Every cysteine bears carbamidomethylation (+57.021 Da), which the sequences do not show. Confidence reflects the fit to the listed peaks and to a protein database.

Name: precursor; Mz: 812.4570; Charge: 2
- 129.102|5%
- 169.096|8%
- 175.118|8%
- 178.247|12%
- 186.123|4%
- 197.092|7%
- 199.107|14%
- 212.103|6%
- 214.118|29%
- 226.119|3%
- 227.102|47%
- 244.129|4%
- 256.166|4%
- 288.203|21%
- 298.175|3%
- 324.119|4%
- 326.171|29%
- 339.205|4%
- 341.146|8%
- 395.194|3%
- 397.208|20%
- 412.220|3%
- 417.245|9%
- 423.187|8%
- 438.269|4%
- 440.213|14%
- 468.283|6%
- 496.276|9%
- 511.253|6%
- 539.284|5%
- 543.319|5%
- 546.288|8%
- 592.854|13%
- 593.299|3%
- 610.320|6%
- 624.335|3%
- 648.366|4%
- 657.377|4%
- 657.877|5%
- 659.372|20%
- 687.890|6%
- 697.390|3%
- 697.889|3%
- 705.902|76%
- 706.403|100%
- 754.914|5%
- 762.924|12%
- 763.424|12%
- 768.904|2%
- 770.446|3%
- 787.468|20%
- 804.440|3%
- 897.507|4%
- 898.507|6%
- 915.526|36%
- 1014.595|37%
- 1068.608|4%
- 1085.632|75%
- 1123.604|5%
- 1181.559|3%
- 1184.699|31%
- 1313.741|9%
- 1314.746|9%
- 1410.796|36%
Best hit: VNPEVAVQKLEELR
Probability: 0.99
Modified residues: none; Elemental formula: C71H122N20O23; Calculated monoisotopic mass: 1622.8992 Da; Matched intensity: 90%; Backbone bonds with an ion: 13 of 13; Cleavage: one end was not made by the enzyme; Residues the ladder does not order: none
Annotation:
706.403 → y12²⁺+i
705.902 → y12²⁺
1085.632 → y9
227.102 → int(PE)
1014.595 → y8
915.526 → y7
1410.796 → y12
1184.699 → y10
214.118 → b2
326.171 → int(PEV)
288.203 → y2
397.208 → int(PEVA)
659.372 → y5
787.468 → y6
440.213 → b4
199.107 → int(PE-CO)
592.854 → y10²⁺
763.424 → y13²⁺+i
762.924 → y13²⁺
417.245 → y3
496.276 → int(PEVAV)
1314.746 → y11+i
1313.741 → y11
341.146 → int(NPE)
546.288 → y4
423.187 → b4-NH3
175.118 → y1
197.092 → b2-NH3
212.103 → int(NP)
610.320 → b6
898.507 → y7-NH3
657.877 → y11²⁺+i
539.284 → b5
543.319 → y9²⁺
186.123 → a2
648.366 → y11-H2O²⁺
657.377 → y11²⁺
897.507 → y7-H2O
1068.608 → y9-NH3
697.889 → y12-NH3²⁺+i
593.299 → b6-NH3
412.220 → a4
624.335 → int(PEVAVQ)
770.446 → y6-NH3
697.390 → y12-NH3²⁺

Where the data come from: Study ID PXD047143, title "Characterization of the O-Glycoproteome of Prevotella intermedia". Organism(s): Prevotella intermedia ATCC 25611 = DSM 20706. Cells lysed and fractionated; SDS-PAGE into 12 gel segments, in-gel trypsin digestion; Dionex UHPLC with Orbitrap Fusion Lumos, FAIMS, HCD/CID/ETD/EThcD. The digesting enzyme was trypsin. The instrument was Orbitrap Fusion Lumos.